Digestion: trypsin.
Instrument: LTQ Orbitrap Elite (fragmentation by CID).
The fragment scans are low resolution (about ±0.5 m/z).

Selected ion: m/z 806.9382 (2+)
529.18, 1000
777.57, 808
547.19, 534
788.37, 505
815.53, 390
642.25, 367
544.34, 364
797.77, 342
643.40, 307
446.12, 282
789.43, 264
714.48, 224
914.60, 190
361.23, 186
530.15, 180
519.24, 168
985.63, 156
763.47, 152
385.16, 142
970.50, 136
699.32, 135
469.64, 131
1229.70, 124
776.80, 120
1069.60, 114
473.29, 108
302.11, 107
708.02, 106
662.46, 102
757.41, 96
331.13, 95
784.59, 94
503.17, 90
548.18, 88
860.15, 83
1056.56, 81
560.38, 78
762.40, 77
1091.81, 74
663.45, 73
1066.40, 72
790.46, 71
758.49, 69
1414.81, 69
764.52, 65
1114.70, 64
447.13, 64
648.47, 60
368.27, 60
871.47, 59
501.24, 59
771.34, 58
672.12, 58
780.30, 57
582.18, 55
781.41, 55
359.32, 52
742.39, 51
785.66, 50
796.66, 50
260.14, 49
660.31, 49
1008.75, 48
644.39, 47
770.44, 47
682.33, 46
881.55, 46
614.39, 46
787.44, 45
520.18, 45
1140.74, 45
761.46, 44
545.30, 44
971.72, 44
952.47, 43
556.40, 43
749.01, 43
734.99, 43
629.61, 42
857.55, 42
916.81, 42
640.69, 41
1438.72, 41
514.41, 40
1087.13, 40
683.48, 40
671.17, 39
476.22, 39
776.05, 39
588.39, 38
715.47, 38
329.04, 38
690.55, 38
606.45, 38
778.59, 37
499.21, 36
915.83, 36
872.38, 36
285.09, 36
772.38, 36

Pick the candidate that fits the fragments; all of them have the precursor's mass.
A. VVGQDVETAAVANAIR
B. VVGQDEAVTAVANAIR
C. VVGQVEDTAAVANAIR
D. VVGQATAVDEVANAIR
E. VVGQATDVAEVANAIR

Option B, VVGQDEAVTAVANAIR. Matched b and y ion counts: 16 for A, 19 for B, 15 for C, 15 for D and 17 for E.

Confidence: 99%
Marked peaks: 359.32 -> y3 | 473.29 -> y4 | 499.21 -> b5 | 544.34 -> y5 | 545.30 -> y5 isotope | 682.33 -> b7-NH3 | 699.32 -> b7 | 708.02 -> y14^2 | 714.48 -> y7 | 715.47 -> y7 isotope | 757.41 -> y15^2 | 770.44 -> a8 | 797.77 -> prec-H2O^2 | 815.53 -> y8 | 871.47 -> a9 | 881.55 -> b9-H2O | 914.60 -> y9 | 952.47 -> b10-H2O | 970.50 -> b10 | 985.63 -> y10 | 1069.60 -> b11 | 1114.70 -> y11 | 1140.74 -> b12 | 1229.70 -> y12 | 1414.81 -> y14 | 1438.72 -> b15